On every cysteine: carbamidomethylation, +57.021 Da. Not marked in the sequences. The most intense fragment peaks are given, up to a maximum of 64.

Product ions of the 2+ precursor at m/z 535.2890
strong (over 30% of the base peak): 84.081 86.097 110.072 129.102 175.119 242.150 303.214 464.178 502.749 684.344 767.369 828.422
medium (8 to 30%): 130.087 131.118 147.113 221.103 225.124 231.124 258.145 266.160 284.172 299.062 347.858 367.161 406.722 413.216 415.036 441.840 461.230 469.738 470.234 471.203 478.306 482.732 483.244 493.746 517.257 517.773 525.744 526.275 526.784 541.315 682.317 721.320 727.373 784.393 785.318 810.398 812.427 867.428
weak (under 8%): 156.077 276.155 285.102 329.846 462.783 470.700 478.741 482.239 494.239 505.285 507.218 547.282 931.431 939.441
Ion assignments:
84.081 K-17 immonium
86.097 L/I immonium
110.072 H immonium
129.102 y1-18
130.087 y1-17
147.113 y1
225.124 b2-17
242.150 b2
258.145 y2-18
276.155 y2
413.216 y3
469.738 y8-18^2
470.234 y8-17^2
478.741 y8^2
541.315 y4
727.373 y6
828.422 y7
Suggested sequence: IQTGEKHEK - confident, 99%
Elemental formula: C45H76N14O16
Precursor mass error: +6.6 ppm
Matched intensity: 46%
Source protein: Zinc finger protein 37 homolog (ZFP37, Q9Y6Q3)
Position in protein: 265-273
Neutral mass: 1068.563 Da
Residues the ladder does not order: G4-E5

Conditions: This one is from Homo sapiens. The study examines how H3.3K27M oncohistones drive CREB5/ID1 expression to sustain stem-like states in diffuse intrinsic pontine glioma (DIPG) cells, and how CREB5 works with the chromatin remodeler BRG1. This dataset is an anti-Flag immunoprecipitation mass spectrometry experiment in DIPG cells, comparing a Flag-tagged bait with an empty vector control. The protease used was trypsin. The fragmentation method was HCD, and the measurements were made on Q Exactive HF.